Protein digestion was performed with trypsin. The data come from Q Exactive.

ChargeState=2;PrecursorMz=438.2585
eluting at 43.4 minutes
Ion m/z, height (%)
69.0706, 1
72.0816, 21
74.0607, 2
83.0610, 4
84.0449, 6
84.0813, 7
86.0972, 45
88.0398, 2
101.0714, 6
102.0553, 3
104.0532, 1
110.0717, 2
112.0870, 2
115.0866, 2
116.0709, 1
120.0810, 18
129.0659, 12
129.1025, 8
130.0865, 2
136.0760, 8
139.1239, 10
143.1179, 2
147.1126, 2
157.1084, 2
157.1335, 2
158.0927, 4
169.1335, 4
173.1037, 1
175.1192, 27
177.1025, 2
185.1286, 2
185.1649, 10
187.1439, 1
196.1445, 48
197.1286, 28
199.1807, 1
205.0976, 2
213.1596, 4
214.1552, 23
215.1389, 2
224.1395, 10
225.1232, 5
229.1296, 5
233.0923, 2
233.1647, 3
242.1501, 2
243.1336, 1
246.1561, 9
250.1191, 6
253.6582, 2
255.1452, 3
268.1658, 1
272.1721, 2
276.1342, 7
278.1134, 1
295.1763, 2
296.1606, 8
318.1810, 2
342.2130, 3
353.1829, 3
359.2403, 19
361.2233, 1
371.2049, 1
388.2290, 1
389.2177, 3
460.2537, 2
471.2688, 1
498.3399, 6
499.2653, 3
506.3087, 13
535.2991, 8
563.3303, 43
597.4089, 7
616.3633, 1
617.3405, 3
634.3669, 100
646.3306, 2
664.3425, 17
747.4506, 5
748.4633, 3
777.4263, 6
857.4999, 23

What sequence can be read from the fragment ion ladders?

Precursor (2+) at m/z 438.2585: neutral mass 874.502 Da.

Reading the y ions from the C-terminus, with water plus a proton (19.018) as the start:
y1 175.1192: +156.1014 = R
y2 246.1561: +71.0369 = A
y3 359.2403: +113.0842 = L/I
y4 506.3087: +147.0684 = F
y5 563.3303: +57.0216 = G
y6 634.3669: +71.0366 = A
y7 747.4506: +113.0837 = L/I
The whole peptide (MH+) lies 128.06 above the last y ion, matching Q

Sequence matched: QIAGFLAR (theoretical mass 874.502 Da). Note that the steps do not separate L from I.

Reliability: 0.99
What each peak is:
y1	175.12
y2	246.16
y3	359.24
y4	506.31
y4(2+)	253.66
y5	563.33
y6	634.37
y7	747.45
b2	242.15
y1-H2O	157.11
y1-NH3	158.09
y2-NH3	229.13
y3-NH3	342.21
y6-NH3	617.34
b2-H2O	224.14
b2-NH3	225.12
b3-H2O	295.18
b3-NH3	296.16
b4-NH3	353.18
b5-H2O	499.27
a1	101.07
a2	214.16
int AG	129.07
int IA-CO	157.13
int GF-CO	177.10
int IA	185.13
int GF	205.10
int AGF	276.13
int GFL	318.18
int IAGF	389.22
immonium Q-NH3	84.04
immonium L/I	86.10
immonium R-NH3	112.09
immonium F	120.08
Probably co-isolated: VLEFNVR (2+, m/z 438.75): b2 213.16, y3 388.23, y4 535.30, y5 664.34, y6 777.43